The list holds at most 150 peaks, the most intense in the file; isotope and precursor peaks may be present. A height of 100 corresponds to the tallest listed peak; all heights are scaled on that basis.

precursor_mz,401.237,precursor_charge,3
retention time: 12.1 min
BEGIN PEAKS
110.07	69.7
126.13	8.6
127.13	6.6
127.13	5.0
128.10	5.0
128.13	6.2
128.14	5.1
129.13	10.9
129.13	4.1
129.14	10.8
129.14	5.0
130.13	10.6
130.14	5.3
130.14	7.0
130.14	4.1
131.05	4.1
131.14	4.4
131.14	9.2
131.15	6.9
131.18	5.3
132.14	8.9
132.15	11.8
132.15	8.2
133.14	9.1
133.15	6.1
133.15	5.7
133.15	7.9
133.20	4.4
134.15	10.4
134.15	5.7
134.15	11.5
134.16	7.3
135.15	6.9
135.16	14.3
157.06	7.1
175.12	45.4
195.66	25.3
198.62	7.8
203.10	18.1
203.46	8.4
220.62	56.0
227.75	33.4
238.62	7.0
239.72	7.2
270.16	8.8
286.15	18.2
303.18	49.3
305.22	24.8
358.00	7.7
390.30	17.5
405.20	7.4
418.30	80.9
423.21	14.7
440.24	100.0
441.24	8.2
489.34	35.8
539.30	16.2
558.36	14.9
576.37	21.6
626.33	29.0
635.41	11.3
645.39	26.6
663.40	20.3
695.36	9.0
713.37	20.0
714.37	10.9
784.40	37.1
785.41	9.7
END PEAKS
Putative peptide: [TMTpro]-IASSVHQR 0.99
Modified residues: a TMTpro tag on the N-terminus | Molecular formula: C45[13C]7H89N15[15N]2O15 | Theoretical neutral mass: 1200.6900 Da | Matched intensity: 87% | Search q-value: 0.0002 | Protein: WD repeat-containing protein 89 (WDR89, Q96FK6) | Protein positions: 365-372 | Organism: Homo sapiens
What each peak is:
imm. H: 110.07
reporter: 126.13
reporter: 127.13
reporter: 127.13
reporter: 128.13
reporter: 128.14
reporter: 129.13
reporter: 129.13
reporter: 129.14
reporter: 129.14
reporter: 130.13
reporter: 130.14
reporter: 130.14
reporter: 130.14
reporter: 131.14
reporter: 131.14
reporter: 131.15
reporter: 132.14
reporter: 132.15
reporter: 132.15
reporter: 133.14
reporter: 133.15
reporter: 133.15
reporter: 133.15
reporter: 134.15
reporter: 134.15
reporter: 134.15
reporter: 134.16
reporter: 135.15
reporter: 135.16
y1: 175.12
y3++: 220.62
y4++: 270.16
y2-NH3: 286.15
y2: 303.18
intact tag: 305.22
a1: 390.30
b1: 418.30
y3-NH3: 423.21
y3: 440.24
y3 isotope: 441.24
b2: 489.34
y4: 539.30
b3-H2O: 558.36
b3: 576.37
y5: 626.33
a4: 635.41
b4-H2O: 645.39
b4: 663.40
y6-H2O: 695.36
y6: 713.37
y6 isotope: 714.37
y7: 784.40
y7 isotope: 785.41

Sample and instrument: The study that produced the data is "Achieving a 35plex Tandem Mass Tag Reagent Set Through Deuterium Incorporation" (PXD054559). Sample: Homo sapiens. Experimental condition: material: cells. The proteins underwent trypsin digestion. Acquired with HCD fragmentation.